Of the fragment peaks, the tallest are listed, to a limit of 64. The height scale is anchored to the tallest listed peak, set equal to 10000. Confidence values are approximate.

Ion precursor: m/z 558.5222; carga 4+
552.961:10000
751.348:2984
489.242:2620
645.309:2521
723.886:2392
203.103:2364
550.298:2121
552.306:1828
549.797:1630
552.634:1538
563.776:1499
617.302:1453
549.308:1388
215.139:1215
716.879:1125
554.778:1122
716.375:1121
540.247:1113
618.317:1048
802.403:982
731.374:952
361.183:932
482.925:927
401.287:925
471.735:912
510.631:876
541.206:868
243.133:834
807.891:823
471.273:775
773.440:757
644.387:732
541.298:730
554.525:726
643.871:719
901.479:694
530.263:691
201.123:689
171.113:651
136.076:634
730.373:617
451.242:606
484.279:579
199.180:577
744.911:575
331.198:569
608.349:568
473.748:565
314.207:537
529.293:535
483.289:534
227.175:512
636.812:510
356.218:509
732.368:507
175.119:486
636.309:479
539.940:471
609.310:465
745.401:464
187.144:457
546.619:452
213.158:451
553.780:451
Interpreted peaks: b13 2+ 751.35; y4 489.24; b11 2+ 645.31; b10 2+ 563.78; y5 617.30; a2 215.14; y3 361.18; y8 2+ 471.74; b2 243.13; b14 2+ 807.89; imm(Y) 136.08; b11-H2O 2+ 13C 636.81; y1 175.12; b11-H2O 2+ 636.31
Top hit: ELHVHPPGMQYPDLQQDAR, 0.90
Modified residues: none
Chemical formula: C97H147N29O30S
Theoretical neutral mass: 2230.0589 Da
Share of listed intensity explained: 25%
Stretches of unproven order: E1-L2, H3-Q10, P12-D13, D17-A18

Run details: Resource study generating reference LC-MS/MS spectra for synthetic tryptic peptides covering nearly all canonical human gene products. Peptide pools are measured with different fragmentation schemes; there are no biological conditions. Experimental condition: run type: standard. Fragmentation: HCD. The peptides are synthetic standards.